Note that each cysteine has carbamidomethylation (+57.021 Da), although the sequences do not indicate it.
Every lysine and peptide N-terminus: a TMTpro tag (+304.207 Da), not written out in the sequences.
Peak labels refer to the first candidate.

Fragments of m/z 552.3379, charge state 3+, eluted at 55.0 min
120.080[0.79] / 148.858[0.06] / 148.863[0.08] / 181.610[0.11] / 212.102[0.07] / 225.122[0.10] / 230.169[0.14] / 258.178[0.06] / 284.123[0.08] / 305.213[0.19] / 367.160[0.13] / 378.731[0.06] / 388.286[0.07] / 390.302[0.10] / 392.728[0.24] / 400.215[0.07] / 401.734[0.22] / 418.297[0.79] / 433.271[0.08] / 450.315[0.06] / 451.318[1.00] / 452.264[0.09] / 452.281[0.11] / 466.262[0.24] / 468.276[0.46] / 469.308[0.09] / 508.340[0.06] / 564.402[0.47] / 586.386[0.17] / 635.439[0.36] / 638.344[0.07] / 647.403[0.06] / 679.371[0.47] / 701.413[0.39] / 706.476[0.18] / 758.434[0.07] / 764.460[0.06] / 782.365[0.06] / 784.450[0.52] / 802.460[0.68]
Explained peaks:
- y(1), 451.32
- y(2), 564.40
- y(3), 635.44
- y(4), 706.48
- b(1), 418.30
- b(3), 586.39
- b(4), 701.41
- b(5), 802.46
- b(5)-H2O, 784.45
- a(1), 390.30
- int(PAD), 284.12
- immonium F, 120.08
- whole tag, 305.21
Match: IPADTFAALK
P(correct): 99%
Close rivals: none
Monoisotopic mass: 1653.9951 Da | Error: -1.9 ppm | Intensity explained: 63% | Bond coverage: 8 of 9 | Organism: Homo sapiens

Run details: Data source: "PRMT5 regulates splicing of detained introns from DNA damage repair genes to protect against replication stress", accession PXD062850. Organism of origin: Homo sapiens. Experimental condition: material: Merkel cell carcinoma cells. Cleaved with trypsin. Which instrument and fragmentation? Orbitrap Eclipse and HCD.